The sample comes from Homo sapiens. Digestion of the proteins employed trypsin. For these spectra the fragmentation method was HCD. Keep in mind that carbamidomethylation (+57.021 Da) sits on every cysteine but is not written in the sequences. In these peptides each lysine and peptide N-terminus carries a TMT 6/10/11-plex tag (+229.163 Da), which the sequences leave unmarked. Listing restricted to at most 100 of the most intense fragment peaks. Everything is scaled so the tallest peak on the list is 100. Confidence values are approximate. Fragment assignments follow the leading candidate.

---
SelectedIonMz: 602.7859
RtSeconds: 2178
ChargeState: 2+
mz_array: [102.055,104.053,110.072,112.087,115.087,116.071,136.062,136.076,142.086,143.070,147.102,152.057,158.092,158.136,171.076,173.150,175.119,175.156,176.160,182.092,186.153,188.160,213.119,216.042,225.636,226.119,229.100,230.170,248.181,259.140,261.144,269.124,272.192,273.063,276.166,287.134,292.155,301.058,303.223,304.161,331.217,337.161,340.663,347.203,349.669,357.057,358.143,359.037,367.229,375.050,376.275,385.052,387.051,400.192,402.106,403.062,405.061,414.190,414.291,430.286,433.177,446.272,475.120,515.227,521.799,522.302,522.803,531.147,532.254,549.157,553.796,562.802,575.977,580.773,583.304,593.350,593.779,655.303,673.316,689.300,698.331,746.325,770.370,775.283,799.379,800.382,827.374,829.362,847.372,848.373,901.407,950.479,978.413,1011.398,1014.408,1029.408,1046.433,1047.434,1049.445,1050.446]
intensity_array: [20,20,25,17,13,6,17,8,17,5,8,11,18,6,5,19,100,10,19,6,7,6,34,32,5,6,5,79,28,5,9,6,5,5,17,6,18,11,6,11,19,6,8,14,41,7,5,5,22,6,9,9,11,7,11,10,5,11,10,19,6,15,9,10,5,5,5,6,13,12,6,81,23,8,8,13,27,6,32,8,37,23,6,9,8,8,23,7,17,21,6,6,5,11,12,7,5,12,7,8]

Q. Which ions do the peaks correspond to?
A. 102.055 [Imm-E], 104.053 [Imm-M], 112.087 [Imm-R-17], 136.076 [Imm-Y], 158.092 [y1-17], 175.119 [y1], 216.042 [Imm-Y(ph)], 230.170 [intact tag], 287.134 [y2-17], 303.223 [a1], 304.161 [y2], 331.217 [b1], 358.143 [int. PME], 430.286 [b2], 515.227 [y4-17], 532.254 [y4], 553.796 [prec-98^2+], 593.779 [prec-18^2+], 655.303 [b3-18], 673.316 [b3], 770.370 [b4], 775.283 [y5], 901.407 [b5]

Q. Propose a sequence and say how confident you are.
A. TVY[Phospho]PMER
Reliability: very high

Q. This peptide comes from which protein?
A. LIM domain and actin-binding protein 1 (LIMA1, Q9UHB6), residues 396 to 402 (not unique: other genes encoding it, 1).